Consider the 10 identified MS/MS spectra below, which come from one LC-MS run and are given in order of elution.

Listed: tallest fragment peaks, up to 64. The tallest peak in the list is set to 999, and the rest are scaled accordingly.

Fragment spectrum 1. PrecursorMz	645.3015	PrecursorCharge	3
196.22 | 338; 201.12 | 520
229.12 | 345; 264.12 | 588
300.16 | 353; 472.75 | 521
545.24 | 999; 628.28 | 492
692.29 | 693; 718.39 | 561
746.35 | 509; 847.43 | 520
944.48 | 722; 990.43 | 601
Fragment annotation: {"718.39": "y6", "847.43": "y7", "944.48": "y8", "472.75": "y8 2+", "545.24": "b5", "692.29": "b6", "264.12": "b5-H2O 2+", "628.28": "b6-CH4SO"}
Suggested sequence: RGPSM[+15.9949]M[+15.9949]PGGSPEAYSHIK, probability 0.90
Calculated mass: 1932.8822 Da
Bond coverage: 5 of 17
Neutral mass: 1932.883 Da
Order not fixed by the main ion series: R1-M5, P7-S10, A13-K18

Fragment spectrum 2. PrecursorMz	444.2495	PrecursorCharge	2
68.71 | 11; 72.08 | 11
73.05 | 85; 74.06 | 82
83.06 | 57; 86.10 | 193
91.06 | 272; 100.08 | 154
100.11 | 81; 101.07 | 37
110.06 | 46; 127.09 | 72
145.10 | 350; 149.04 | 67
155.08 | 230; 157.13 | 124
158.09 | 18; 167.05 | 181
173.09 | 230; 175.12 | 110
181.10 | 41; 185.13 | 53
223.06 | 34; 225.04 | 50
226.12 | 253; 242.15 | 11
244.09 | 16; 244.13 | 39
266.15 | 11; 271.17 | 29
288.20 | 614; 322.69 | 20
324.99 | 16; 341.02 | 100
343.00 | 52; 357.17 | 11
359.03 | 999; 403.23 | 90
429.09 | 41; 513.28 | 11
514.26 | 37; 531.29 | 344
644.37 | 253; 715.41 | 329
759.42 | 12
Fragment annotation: {"175.12": "y1", "288.20": "y2", "403.23": "y3", "531.29": "y4", "266.15": "y4 2+", "644.37": "y5", "322.69": "y5 2+", "715.41": "y6", "173.09": "b2", "244.13": "b3", "158.09": "y1-NH3", "271.17": "y2-NH3", "513.28": "y4-H2O", "514.26": "y4-NH3", "155.08": "b2-H2O", "226.12": "b3-H2O", "145.10": "a2", "157.13": "internal AL-CO", "185.13": "internal AL", "242.15": "internal LQ", "244.09": "internal QD", "357.17": "internal LQD", "74.06": "immonium T", "86.10": "immonium L/I", "101.07": "immonium Q"}
Suggested sequence: ATALQDIR, probability 0.99
Calculated mass: 886.4872 Da
Bond coverage: 6 of 7
Organism: Chlamydomonas reinhardtii
Neutral mass: 886.484 Da
Order not fixed by the main ion series: A1-T2

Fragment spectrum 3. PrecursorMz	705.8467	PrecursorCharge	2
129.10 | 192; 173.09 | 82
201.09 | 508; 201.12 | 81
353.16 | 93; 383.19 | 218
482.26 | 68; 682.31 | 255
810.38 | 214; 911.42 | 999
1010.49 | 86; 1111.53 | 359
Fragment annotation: {"682.31": "y6", "810.38": "y7", "911.42": "y8", "1010.49": "y9", "1111.53": "y10", "201.09": "b2", "383.19": "b4-H2O", "482.26": "b5-H2O", "173.09": "a2", "201.12": "internal VT"}
Suggested sequence: AEVTVTQGSSFER, probability 0.99
Calculated mass: 1409.6787 Da
Bond coverage: 6 of 12
Organism: Chlamydomonas reinhardtii
Neutral mass: 1409.679 Da
Order not fixed by the main ion series: A1-E2, G8-R13

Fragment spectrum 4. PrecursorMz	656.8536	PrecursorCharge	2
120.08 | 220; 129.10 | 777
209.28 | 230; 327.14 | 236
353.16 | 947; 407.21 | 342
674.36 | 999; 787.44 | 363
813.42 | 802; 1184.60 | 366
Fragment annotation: {"674.36": "y8", "787.44": "y9", "1184.60": "y12", "120.08": "immonium F"}
Suggested sequence: KSFYLGATGAAAR, probability 0.90
Calculated mass: 1311.6935 Da
Bond coverage: 3 of 12
Organism: Chlamydomonas reinhardtii
Neutral mass: 1311.693 Da
Order not fixed by the main ion series: S2-Y4, G6-R13

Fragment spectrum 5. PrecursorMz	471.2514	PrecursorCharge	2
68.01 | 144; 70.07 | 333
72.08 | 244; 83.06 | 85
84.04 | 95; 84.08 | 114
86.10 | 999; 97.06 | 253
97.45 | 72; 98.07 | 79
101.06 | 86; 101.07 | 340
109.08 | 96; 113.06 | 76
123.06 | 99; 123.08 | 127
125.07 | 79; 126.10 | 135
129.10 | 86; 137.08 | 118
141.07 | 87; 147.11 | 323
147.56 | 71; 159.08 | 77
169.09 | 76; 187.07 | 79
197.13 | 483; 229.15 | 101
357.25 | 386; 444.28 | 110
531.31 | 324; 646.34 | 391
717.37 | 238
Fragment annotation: {"147.11": "y1", "357.25": "y3", "444.28": "y4", "531.31": "y5", "646.34": "y6", "717.37": "y7", "129.10": "y1-H2O", "84.04": "a1", "197.13": "a2", "159.08": "internal AD-CO", "187.07": "internal AD", "70.07": "immonium P", "84.08": "immonium K-NH3", "86.10": "immonium L/I", "101.07": "immonium Q"}
Suggested sequence: [-17.0265]-QLADSSPLK, probability 0.99
Calculated mass: 940.4866 Da
Bond coverage: 6 of 8
Organism: Chlamydomonas reinhardtii
Neutral mass: 940.488 Da
Order not fixed by the main ion series: Q1-L2, P7-L8

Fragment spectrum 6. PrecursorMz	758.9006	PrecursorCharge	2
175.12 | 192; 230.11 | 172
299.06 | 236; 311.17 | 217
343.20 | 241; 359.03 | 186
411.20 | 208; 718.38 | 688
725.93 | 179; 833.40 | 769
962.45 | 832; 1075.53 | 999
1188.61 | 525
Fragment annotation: {"175.12": "y1", "718.38": "y7", "833.40": "y8", "962.45": "y9", "1075.53": "y10", "1188.61": "y11", "311.17": "b3-H2O", "230.11": "internal TQ", "343.20": "internal TQL"}
Suggested sequence: VTQLLEDGSSAQLR, probability 0.90
Calculated mass: 1515.7893 Da
Bond coverage: 6 of 13
Organism: Chlamydomonas reinhardtii
Neutral mass: 1515.787 Da
Order not fixed by the main ion series: V1-Q3, G8-L13

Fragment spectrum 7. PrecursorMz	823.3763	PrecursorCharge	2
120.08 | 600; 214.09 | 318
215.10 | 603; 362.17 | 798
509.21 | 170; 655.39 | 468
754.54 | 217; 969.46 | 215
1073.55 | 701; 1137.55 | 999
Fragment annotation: {"969.46": "y9", "1137.55": "y11", "215.10": "b2", "362.17": "b3", "509.21": "b4", "1073.55": "y11-CH4SO", "120.08": "immonium F"}
Suggested sequence: DVFM[+15.9949]PALSSTM[+15.9949]TEGK, probability 0.90
Calculated mass: 1644.7375 Da
Bond coverage: 4 of 14
Organism: Chlamydomonas reinhardtii
Neutral mass: 1644.738 Da
Order not fixed by the main ion series: D1-V2, P5-A6, L7-K15

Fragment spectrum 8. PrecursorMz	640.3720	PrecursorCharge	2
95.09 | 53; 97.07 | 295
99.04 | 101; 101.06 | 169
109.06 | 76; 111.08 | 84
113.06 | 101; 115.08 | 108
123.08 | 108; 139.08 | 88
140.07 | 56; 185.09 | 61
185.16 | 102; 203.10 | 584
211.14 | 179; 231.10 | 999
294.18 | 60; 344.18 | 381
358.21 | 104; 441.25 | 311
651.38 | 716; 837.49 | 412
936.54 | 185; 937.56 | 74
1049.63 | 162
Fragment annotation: {"294.18": "y2", "441.25": "y3", "651.38": "y5", "837.49": "y7", "936.54": "y8", "1049.63": "y9", "231.10": "b2", "344.18": "b3", "203.10": "a2", "211.14": "internal PI", "358.21": "internal PIF"}
Suggested sequence: TELVSVPIFFK, probability 0.90
Calculated mass: 1278.7224 Da
Bond coverage: 6 of 10
Organism: Chlamydomonas reinhardtii
Neutral mass: 1278.729 Da
Order not fixed by the main ion series: T1-E2, S5-V6, P7-I8, F10-K11

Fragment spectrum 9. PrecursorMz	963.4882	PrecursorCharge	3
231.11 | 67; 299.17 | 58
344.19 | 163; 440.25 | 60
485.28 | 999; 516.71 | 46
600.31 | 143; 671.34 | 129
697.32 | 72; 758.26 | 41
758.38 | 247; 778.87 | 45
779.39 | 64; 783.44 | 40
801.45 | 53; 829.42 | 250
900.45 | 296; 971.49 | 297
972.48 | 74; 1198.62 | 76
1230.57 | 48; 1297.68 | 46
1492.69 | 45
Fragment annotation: {"485.28": "y5", "600.31": "y6", "671.34": "y7", "758.38": "y8", "829.42": "y9", "900.45": "y10", "971.49": "y11", "1198.62": "y13", "1297.68": "y14", "801.45": "b8", "1492.69": "b14", "231.11": "b2-H2O", "344.19": "b3-H2O", "783.44": "b8-H2O", "299.17": "internal NLA", "440.25": "internal PASAI"}
Suggested sequence: FTIPASAISDENM[+15.9949]VVVNLAAASADPAAAR, probability 0.90
Calculated mass: 2887.4386 Da
Bond coverage: 11 of 28
Organism: Chlamydomonas reinhardtii
Neutral mass: 2887.443 Da
Order not fixed by the main ion series: F1-I8, S9-V14, N17-L18, P25-R29

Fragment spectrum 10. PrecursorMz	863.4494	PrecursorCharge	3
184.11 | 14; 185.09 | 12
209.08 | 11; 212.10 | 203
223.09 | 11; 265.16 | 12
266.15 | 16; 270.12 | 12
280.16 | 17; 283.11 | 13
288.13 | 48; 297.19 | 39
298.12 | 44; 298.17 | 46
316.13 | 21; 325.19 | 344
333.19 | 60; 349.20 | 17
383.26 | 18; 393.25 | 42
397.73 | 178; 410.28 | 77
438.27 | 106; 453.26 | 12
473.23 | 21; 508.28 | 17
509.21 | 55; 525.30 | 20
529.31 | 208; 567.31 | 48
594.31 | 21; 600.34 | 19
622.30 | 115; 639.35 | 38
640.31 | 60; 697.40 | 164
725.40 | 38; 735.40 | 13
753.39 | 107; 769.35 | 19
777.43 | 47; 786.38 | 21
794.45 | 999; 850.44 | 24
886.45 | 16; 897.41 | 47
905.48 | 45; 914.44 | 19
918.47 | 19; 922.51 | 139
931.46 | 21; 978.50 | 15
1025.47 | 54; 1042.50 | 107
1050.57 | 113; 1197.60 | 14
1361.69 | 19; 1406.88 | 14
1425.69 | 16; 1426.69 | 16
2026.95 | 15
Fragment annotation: {"333.19": "y3", "529.31": "y5", "265.16": "y5 2+", "600.34": "y6", "697.40": "y7", "349.20": "y7 2+", "794.45": "y8", "397.73": "y8 2+", "922.51": "y9", "1197.60": "y12", "1425.69": "y14", "918.47": "y18 2+", "316.13": "b2", "640.31": "b5", "753.39": "b6", "850.44": "b7", "1050.57": "b9", "777.43": "y8-NH3", "905.48": "y9-NH3", "1361.69": "y14-CH4SO", "298.12": "b2-H2O", "509.21": "b4-H2O", "622.30": "b5-H2O", "288.13": "a2", "725.40": "a6", "184.11": "internal PN-CO", "185.09": "internal PS", "212.10": "internal PN", "266.15": "internal PPA", "280.16": "internal IPS-H2O", "298.17": "internal IPS", "325.19": "internal PNL", "438.27": "internal PNLI", "525.30": "internal PSLLN", "639.35": "internal PSLLNN", "1426.69": "y14 M+1"}
Suggested sequence: EWPNLIPSLLNNM[+15.9949]GAQPPAPVGTR, probability 0.99
Calculated mass: 2587.3217 Da
Bond coverage: 13 of 23
Organism: Chlamydomonas reinhardtii
Neutral mass: 2587.326 Da
Order not fixed by the main ion series: E1-W2, P3-L5, S8-L9, M13-A15, P20-V21, G22-R24

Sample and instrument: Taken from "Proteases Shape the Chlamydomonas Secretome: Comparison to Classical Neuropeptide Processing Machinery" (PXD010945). Derived from Chlamydomonas reinhardtii. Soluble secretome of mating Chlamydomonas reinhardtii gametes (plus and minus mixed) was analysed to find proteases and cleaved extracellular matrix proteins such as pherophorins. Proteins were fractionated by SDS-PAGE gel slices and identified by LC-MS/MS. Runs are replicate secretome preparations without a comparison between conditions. Experimental condition: material: soluble secretome of mating gametes; extract: SDS-PAGE gel slice, tryptic digest. The protease used was trypsin. For these measurements the instrument was Orbitrap Fusion.